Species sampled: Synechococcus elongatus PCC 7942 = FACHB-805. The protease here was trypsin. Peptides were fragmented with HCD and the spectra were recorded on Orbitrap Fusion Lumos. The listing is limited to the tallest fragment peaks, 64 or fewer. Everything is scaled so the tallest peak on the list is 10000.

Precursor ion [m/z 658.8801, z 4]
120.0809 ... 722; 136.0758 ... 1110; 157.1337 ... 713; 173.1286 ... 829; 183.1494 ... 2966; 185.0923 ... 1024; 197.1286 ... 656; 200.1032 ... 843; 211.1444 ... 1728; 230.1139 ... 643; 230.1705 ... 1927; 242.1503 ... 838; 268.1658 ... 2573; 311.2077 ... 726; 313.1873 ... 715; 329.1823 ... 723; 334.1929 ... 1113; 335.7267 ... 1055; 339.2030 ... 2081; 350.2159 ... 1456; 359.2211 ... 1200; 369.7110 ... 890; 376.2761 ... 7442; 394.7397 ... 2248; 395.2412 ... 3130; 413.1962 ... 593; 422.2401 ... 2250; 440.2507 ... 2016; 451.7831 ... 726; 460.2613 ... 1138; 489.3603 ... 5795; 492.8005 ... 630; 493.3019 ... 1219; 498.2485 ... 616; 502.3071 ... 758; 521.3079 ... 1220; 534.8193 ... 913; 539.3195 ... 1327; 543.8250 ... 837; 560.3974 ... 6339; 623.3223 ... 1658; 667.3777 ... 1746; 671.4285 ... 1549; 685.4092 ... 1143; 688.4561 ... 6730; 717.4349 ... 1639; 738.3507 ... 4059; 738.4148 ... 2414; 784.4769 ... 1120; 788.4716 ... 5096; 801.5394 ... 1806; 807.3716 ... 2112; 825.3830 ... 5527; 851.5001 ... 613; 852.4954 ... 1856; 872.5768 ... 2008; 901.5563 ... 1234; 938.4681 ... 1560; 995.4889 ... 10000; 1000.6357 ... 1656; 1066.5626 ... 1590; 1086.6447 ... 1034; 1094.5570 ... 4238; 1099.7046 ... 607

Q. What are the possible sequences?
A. (tmt)-ETYN(deam)SLGVPIGATVQAIQAIK(tmt)
Match confidence: 99%

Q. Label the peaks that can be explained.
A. b7 995.4889; y1 376.2761; y4 688.4561; y3 560.3974; y2 489.3603; b5 825.3830; b8 1094.5570; b4 738.3507; int. PI-CO 183.1494; int. PIG 268.1658; b5-H2O 807.3716; int. PIGA 339.2030; int. PIGAT 440.2507; y6 872.5768; whole tag 230.1705; y5 801.5394; int. PI 211.1444; b3 623.3223; y7 1000.6357; a8 1066.5626; b6 938.4681; y4-NH3 671.4285; int. PIGATV 539.3195; b2 460.2613; Imm-Y 136.0758; int. QA 200.1032; int. IQ 242.1503; int. TVQ 329.1823; int. QAI 313.1873; int. VP 197.1286; int. GAT 230.1139; y8 1099.7046

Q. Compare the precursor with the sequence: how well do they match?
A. The theoretical value, m/z 658.8795, yields a relative error of +0.9 ppm.

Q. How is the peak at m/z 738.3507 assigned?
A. The ion b4 gives the peak at m/z 738.3507; it corresponds to the first 4 residues (ETYN), charge 1+.

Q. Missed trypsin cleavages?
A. Zero missed sites.

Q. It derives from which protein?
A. Allophycocyanin beta chain (apcB, P06113, Synechococcus sp.), residues 114 to 134.